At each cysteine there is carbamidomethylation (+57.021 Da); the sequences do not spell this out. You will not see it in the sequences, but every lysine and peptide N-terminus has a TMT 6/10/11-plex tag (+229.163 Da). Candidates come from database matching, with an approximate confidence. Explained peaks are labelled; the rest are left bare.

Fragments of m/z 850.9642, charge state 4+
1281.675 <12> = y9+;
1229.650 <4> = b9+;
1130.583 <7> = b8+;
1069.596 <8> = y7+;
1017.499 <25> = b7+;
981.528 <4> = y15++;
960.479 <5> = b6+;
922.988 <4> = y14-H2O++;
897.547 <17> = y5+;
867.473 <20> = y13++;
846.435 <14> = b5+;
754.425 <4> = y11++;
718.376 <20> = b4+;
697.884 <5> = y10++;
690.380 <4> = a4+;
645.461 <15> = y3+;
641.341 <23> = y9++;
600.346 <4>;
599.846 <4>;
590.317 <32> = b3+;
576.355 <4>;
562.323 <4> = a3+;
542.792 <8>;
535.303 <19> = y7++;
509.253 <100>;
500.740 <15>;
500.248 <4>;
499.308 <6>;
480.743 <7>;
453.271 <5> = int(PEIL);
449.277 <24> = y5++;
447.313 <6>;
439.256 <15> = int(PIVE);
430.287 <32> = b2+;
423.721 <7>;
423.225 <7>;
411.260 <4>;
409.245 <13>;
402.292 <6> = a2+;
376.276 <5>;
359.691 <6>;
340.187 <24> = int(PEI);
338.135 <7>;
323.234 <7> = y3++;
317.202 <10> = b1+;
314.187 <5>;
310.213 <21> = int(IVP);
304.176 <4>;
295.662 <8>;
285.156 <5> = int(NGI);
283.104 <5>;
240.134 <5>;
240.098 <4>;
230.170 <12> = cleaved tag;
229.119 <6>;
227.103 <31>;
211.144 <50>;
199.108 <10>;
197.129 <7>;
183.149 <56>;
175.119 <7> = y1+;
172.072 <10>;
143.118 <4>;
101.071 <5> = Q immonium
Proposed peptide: SICQQNGIVPIVEPEILPDGDHDLKR
Confidence in the match: high
Alternative assignments: none in contention
Elemental formula: C143[13C]8H248N38[15N]2O46S
Theoretical neutral mass: 3399.8226 Da
Matched intensity: 50%
Neutral mass: 3399.828 Da
Termini: one end was not made by the enzyme
Order taken from the database: P10-I11, V12-E13, P14-E15, P18-D19, G20-D21, H22-D23, L24-K25

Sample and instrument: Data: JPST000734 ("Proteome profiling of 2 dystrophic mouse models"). The sample was obtained from Mus musculus. The sample: strain: C57BL/6 background; material: tibialis anterior muscle; health: mixed: healthy and Duchenne muscular dystrophy models; multiplexed genotypes: wild type, mdx, mdx52 (3 mice each); fraction: IEF fraction 47. Digestion protease: trypsin. The mass spectrometer used was Q Exactive, with HCD as the fragmentation method.